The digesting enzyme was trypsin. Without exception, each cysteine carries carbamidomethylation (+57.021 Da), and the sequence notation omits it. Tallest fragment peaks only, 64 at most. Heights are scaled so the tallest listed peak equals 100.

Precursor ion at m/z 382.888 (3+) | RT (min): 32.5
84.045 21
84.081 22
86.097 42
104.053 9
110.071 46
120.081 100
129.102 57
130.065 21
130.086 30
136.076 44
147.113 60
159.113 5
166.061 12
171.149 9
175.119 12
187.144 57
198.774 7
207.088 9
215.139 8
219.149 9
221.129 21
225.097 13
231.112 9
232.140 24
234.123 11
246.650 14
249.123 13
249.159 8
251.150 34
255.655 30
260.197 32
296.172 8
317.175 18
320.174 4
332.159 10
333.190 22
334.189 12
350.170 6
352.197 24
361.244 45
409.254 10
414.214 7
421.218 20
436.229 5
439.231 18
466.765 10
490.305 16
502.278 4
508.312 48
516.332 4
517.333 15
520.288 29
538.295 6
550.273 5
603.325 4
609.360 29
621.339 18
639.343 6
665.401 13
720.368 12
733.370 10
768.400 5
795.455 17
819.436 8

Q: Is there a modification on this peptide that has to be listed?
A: None to report.

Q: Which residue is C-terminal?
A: Lysine (K)

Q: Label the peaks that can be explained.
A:
147.11,y1
260.20,y2
361.24,y3
508.31,y4
609.36,y5
795.46,y7
466.77,y8 2+
215.14,b2
352.20,b3
439.23,b4
538.30,b5
639.34,b6
320.17,b6 2+
129.10,y1-H2O
130.09,y1-NH3
490.31,y4-H2O
334.19,b3-H2O
421.22,b4-H2O
520.29,b5-H2O
621.34,b6-H2O
768.40,b7-H2O
187.14,a2
207.09,internal HS-H2O
221.13,internal TF-CO
225.10,internal HS
231.11,internal TF-H2O
249.12,internal TF
251.15,internal LH
332.16,internal TFT-H2O
350.17,internal TFT
84.08,imm. K-NH3
86.10,imm. L/I
110.07,imm. H
120.08,imm. F

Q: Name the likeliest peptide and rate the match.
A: TLHSVTFTIK - 99%

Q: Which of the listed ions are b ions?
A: b2, b3, b4, b5 and b6.

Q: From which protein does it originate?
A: DUF7136 domain-containing protein (SMACR_09585, A0A8S8ZF28), residues 148 to 157.

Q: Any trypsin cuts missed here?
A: No.

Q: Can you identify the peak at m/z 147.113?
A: For m/z 147.113, the assignment is y1: the last residue (K), charge 1+.